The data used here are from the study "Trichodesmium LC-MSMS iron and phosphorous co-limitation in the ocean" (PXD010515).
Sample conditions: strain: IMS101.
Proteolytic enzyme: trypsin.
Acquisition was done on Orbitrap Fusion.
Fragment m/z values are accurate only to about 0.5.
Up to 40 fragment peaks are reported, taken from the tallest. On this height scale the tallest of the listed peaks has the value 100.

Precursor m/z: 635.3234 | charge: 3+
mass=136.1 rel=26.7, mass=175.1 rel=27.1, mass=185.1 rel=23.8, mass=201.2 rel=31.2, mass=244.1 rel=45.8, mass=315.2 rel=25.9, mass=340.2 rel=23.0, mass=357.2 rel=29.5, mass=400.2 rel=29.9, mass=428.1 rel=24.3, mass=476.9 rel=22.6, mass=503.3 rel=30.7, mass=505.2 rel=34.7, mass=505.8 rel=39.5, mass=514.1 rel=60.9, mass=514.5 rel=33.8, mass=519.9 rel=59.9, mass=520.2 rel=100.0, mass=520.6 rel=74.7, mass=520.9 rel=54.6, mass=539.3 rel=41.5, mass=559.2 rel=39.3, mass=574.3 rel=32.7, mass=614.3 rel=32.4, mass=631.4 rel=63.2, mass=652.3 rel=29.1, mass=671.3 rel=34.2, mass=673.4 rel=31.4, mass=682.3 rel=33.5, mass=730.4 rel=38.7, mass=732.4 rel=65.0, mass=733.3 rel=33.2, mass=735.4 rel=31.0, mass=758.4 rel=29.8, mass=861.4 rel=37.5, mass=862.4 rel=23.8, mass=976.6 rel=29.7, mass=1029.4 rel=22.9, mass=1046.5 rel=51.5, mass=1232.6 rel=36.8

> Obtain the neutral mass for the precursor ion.
The value is 1902.948 Da, the product of (m/z − 1.00728) and 3.

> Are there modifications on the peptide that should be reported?
No reportable modification.

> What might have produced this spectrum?
* LANELMDAANETGSAIRK | almost certain, 99%

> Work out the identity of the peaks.
b2 = 185.1, y4++ = 244.1, a4 = 400.2, b4 = 428.1, y11++ = 559.2, y5 = 574.3, y6 = 631.4, y13++ = 682.3, y7 = 732.4, y7 iso1 = 733.3, y8 = 861.4, y8 iso1 = 862.4, y10-NH3 = 1029.4, y10 = 1046.5, y12 = 1232.6

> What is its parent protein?
Small ribosomal subunit protein uS7 (rpsG, Q118Z4), residues 120 to 137.

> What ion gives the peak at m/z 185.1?
mz=185.1; ion=b2; description=the first 2 residues (LA), charge 1+